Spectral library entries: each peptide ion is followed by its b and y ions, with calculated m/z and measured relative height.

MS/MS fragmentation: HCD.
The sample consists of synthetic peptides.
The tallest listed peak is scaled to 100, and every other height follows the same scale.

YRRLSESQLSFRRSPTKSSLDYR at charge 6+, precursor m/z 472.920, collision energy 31
175.119 13 y1
227.108 2 y3(2+)
238.640 3 b3(2+)
283.650 2 y4(2+)
338.182 100 y2
403.219 4 b6(2+)
446.735 6 b7(2+)
453.209 76 y3
510.765 12 b8(2+)
566.293 7 y4
567.307 5 b9(2+)
653.325 2 y5
655.685 1 b16(3+)
740.357 1 y6

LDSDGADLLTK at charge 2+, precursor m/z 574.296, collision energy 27
147.113 6 y1
229.118 64 b2
248.160 11 y2
316.150 8 b3
361.245 8 y3
431.177 6 b4
460.240 5 y9(2+)
474.329 7 y4
517.754 1 y10(2+)
559.236 3 b6
589.356 12 y5
660.393 8 y6
674.263 2 b7
717.414 43 y7
787.347 3 b8
832.441 26 y8
900.431 1 b9
919.473 100 y9
1034.500 46 y10

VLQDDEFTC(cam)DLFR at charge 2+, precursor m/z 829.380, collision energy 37
175.119 52 y1
213.160 28 b2
322.187 27 y2
341.218 5 b3
435.271 100 y3
456.245 2 b4
550.298 24 y4
710.329 46 y5
811.377 79 y6
958.445 72 y7
1087.488 46 y8
1202.515 44 y9
1317.542 60 y10
1445.600 17 y11
1558.684 2 y12

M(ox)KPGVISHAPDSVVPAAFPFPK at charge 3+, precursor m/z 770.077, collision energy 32
147.113 16 y1
244.166 73 y2
276.138 32 b2
391.234 5 y3
433.731 9 b8(2+)
437.745 14 y8(2+)
469.250 14 b9(2+)
488.287 59 y4
575.290 5 b11(2+)
618.806 11 b12(2+)
635.355 15 y5
668.340 11 b13(2+)
706.392 14 y6
717.874 12 b14(2+)
729.396 10 b7
777.429 9 y7
837.438 5 b17(2+)
874.482 100 y8
910.972 5 b18(2+)
937.492 19 b9
973.551 19 y9
1017.046 20 y20(2+)
1072.619 4 y10
1159.651 23 y11
1274.678 6 y12
1371.731 41 y13
1442.768 7 y14

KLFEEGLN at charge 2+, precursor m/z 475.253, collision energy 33
133.061 100 y1
242.186 5 b2
246.145 4 y2
389.255 7 b3
518.297 6 b4
647.340 5 b5
704.361 24 b6
817.445 13 b7

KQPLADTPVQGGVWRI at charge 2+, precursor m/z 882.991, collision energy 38
257.161 30 b2
288.203 8 y2
354.214 3 b3
426.235 3 b8(2+)
474.282 8 y3
506.290 3 y9(2+)
573.351 3 y4
630.372 6 y5
687.394 28 y6
815.452 22 y7
914.521 8 y8
1011.573 100 y9
1112.621 77 y10
1227.648 27 y11
1298.685 34 y12
1411.769 8 y13
1508.822 23 y14

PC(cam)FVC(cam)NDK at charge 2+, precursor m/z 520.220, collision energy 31
147.113 12 y1
258.091 62 b2
262.140 8 y2
376.183 12 y3
405.159 23 b3
471.694 12 y7(2+)
504.228 12 b4
536.213 47 y4
635.282 34 y5
664.258 3 b5
782.350 100 y6
893.328 6 b7
942.381 97 y7

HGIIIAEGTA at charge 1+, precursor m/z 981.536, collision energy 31
195.088 42 b2
308.172 80 b3
421.256 100 b4
534.340 80 b5
605.377 42 b6
734.420 40 b7
791.441 17 b8
892.489 17 b9

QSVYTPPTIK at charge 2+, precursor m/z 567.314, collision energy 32
147.113 14 y1
216.098 11 b2
260.197 5 y2
278.179 3 y5(2+)
315.166 8 b3
361.245 3 y3
458.297 11 y4
555.350 100 y5
656.398 29 y6
819.461 26 y7
918.529 14 y8
987.515 1 b9
1005.562 6 y9

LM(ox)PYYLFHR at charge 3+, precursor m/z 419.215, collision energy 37
156.593 9 y2(2+)
175.119 87 y1
230.127 5 y3(2+)
261.127 78 b2
286.669 1 y4(2+)
312.178 44 y2
368.200 2 y5(2+)
459.246 83 y3
498.259 1 y7(2+)
521.243 3 b4
572.330 60 y4
735.394 100 y5
898.457 69 y6
995.510 4 y7